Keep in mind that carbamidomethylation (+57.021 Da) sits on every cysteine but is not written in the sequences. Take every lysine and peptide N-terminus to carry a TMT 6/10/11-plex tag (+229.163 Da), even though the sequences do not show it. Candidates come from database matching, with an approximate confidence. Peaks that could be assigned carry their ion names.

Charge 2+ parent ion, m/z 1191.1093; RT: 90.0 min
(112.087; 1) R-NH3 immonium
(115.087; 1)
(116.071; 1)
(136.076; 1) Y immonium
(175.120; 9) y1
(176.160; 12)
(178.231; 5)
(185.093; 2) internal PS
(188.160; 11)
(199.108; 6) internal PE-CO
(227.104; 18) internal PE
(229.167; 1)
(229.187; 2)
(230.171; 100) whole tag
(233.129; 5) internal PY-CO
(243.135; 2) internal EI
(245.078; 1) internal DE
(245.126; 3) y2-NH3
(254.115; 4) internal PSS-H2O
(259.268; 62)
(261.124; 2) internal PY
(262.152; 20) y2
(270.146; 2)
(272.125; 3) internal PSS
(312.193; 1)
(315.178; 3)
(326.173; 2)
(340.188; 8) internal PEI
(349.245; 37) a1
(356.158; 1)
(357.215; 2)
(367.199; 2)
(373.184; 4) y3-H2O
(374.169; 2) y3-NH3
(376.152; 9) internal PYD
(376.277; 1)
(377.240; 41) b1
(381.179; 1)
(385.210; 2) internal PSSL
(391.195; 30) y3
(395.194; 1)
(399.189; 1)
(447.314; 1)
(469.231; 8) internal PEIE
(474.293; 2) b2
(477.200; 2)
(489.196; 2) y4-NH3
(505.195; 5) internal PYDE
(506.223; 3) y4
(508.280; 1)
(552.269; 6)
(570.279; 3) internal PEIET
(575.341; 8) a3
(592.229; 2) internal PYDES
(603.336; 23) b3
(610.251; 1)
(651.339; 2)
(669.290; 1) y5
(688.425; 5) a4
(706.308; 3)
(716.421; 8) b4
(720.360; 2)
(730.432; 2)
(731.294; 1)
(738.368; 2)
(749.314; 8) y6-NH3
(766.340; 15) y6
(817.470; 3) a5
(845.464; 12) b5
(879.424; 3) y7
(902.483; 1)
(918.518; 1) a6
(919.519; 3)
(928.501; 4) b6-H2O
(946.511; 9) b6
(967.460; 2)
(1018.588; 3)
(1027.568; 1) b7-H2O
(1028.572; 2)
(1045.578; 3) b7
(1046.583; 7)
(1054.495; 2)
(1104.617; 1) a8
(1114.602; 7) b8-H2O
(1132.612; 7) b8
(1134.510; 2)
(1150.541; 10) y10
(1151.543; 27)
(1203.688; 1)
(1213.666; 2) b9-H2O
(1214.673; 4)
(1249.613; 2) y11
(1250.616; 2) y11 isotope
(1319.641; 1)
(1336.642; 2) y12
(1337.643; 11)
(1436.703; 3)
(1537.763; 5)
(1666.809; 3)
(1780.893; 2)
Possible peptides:
1) FPEIETVSVPSSLPYDESR	secure
Mods: only the fixed ones
Molecular formula: C104[13C]4H166N23[15N]O36
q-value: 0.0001
Protein: Bis(5'-nucleosyl)-tetraphosphatase PrpE [asymmetrical] (prpE, O31614)
Position in protein: 222-240
Species: Bacillus subtilis

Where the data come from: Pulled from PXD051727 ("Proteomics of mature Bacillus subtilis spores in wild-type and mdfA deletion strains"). The analysed material came from Bacillus subtilis PY79. Experimental condition: strain: PY79; material: mature spores; extract: high pH reversed-phase peptide fraction; fraction: 3. Proteolysis: trypsin. Mass spectrometer used: Orbitrap Fusion.